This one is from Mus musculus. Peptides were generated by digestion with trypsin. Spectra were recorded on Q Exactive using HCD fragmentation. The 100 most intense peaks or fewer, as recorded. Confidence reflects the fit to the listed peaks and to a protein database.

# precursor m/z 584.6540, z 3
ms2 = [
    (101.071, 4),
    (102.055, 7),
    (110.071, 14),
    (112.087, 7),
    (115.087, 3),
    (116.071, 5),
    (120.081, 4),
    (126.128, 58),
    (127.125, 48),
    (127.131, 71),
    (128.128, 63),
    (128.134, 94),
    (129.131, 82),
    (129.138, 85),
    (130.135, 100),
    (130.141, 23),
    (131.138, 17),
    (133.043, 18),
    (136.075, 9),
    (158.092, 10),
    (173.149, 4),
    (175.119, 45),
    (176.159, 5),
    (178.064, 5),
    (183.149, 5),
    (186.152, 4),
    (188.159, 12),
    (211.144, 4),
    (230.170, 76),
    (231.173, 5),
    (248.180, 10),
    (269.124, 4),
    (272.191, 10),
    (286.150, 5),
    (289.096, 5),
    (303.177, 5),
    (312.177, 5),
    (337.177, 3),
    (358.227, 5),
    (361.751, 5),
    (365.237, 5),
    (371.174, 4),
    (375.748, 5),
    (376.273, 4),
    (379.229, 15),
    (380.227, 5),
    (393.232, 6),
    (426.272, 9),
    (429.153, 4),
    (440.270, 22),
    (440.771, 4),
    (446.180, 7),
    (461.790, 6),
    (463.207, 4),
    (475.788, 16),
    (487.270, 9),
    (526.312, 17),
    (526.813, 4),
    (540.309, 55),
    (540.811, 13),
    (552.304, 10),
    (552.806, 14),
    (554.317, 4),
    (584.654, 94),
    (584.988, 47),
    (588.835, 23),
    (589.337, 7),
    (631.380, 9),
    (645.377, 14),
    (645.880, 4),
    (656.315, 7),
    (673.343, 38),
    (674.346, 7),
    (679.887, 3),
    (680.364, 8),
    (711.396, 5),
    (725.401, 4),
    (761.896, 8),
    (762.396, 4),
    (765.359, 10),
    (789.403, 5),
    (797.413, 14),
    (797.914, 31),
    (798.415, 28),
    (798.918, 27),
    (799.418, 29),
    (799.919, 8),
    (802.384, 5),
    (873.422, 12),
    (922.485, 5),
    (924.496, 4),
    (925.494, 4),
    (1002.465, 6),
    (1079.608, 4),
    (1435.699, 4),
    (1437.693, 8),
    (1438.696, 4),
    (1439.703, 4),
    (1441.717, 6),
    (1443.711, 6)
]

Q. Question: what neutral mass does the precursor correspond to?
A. M = (m/z − 1.00728) × 3 = 1750.940 Da.

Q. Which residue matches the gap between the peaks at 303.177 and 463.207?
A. The gap equals 160.030 and corresponds to cysteine (C) with carbamidomethylation, which has a residue mass of 160.031.

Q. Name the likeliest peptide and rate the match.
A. [TMT6plex]-YK[TMT6plex]EAEPLC[Carbamidomethyl]QR
Est. probability: 0.99

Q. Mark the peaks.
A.
- 101.071: Imm-Q
- 102.055: Imm-E
- 112.087: Imm-R-NH3
- 126.128: reporter
- 127.125: reporter
- 127.131: reporter
- 128.128: reporter
- 128.134: reporter
- 129.131: reporter
- 129.138: reporter
- 130.135: reporter
- 130.141: reporter
- 131.138: reporter
- 133.043: Imm-C(cam)
- 136.075: Imm-Y
- 158.092: y1-NH3
- 175.119: y1
- 230.170: tag ion
- 231.173: tag ion 13C
- 286.150: y2-NH3
- 303.177: y2
- 337.177: y5++
- 365.237: a1
- 371.174: int PLC[Carbamidomethyl]
- 375.748: b2++
- 393.232: b1
- 440.270: b3++
- 440.771: b3++ 13C
- 446.180: y3-NH3
- 463.207: y3
- 475.788: b4++
- 540.309: b5++
- 540.811: b5++ 13C
- 584.654: p+++
- 584.988: p+++ 13C
- 588.835: b6++
- 589.337: b6++ 13C
- 645.377: b7++
- 645.880: b7++ 13C
- 656.315: y5-NH3
- 673.343: y5
- 674.346: y5 13C
- 680.364: y9++
- 802.384: y6
- 873.422: y7
- 1002.465: y8
- 1079.608: b5

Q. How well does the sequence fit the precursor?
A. Expected m/z 584.6553; deviation -2.3 ppm.

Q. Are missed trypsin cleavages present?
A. The enzyme failed to cut after K2, giving a count of 1.